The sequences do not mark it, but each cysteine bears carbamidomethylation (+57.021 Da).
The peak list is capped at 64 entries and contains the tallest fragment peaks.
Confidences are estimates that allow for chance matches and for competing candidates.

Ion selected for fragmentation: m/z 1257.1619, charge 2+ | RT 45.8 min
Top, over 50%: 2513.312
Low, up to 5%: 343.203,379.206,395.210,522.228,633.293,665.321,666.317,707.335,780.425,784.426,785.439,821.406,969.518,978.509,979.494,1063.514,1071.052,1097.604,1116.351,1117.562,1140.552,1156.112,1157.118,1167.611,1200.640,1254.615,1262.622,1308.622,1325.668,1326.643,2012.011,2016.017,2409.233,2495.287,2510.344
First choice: IFLQGPGAGAGPTAAAVAADIADVMTK
Assignment confidence: low
Other possibilities: none
What each peak is: 379.21 -> y3, 784.43 -> b8, 969.52 -> b11, 1167.61 -> b13, 2012.01 -> y23, 2513.31 -> parent

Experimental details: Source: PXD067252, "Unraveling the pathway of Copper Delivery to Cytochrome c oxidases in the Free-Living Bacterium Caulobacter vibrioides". The specimen is from Caulobacter vibrioides NA1000. The protease here was trypsin. The mass spectrometer used for acquisition was timsTOF Pro.